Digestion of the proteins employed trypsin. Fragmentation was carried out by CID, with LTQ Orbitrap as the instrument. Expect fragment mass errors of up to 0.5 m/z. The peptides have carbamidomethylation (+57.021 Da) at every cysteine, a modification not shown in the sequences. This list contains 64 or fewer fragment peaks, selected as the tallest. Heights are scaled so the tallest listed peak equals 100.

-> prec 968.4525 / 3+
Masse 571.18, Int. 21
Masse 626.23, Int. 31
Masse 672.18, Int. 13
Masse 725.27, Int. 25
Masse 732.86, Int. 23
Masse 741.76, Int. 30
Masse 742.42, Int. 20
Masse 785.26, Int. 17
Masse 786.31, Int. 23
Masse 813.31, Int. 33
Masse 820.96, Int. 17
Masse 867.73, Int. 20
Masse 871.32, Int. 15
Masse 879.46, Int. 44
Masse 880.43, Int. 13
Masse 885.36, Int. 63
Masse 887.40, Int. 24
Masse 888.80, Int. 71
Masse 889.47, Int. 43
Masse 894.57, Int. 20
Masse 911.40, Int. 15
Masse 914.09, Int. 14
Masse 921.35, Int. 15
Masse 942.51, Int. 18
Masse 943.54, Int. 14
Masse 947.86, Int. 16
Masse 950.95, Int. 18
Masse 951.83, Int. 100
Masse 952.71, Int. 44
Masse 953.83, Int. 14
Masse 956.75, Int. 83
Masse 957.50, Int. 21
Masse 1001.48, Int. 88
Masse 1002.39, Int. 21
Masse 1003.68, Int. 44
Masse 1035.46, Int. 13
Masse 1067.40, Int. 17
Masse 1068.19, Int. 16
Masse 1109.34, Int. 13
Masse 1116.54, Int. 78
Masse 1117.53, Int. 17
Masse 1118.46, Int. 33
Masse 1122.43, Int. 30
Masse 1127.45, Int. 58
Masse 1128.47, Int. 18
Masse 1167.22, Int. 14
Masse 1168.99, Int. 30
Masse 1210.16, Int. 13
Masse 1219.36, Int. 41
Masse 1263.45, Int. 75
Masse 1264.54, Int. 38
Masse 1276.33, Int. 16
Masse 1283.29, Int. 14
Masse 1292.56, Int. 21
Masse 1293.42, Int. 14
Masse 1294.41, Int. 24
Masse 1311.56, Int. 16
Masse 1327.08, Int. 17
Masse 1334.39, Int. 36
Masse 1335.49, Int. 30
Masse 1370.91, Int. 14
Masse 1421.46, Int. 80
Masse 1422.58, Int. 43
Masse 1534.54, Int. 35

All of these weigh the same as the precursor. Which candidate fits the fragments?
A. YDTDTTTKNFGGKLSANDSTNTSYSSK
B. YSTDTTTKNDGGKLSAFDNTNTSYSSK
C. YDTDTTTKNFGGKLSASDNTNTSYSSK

The answer is YSTDTTTKNDGGKLSAFDNTNTSYSSK, option B. Matching b and y ions: 10 for A, 28 for B and 13 for C.

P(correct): 0.99
Marked peaks: 571.18 (y5+) | 672.18 (y6+) | 786.31 (y7+) | 887.40 (y8+) | 1001.48 (y9+) | 1263.45 (y11+) | 1334.39 (y12+) | 1421.46 (y13+) | 1534.54 (y14+) | 888.80 (y17++) | 1003.68 (y19++) | 1067.40 (y20++) | 1118.46 (y21++) | 1168.99 (y22++) | 1219.36 (y23++) | 813.31 (y23+++) | 1127.45 (b10+) | 741.76 (b14++) | 785.26 (b15++) | 820.96 (b16++) | 894.57 (b17++) | 951.83 (b18++) | 1167.22 (b22++) | 1292.56 (b24++) | 732.86 (b14-H2O++) | 885.36 (y25+++ or b17-H2O++) | 1116.54 (b21++ or y10+) | 1002.39 (y9+ isotope) | 1128.47 (b10+ isotope) | 1264.54 (y11+ isotope) | 1422.58 (y13+ isotope)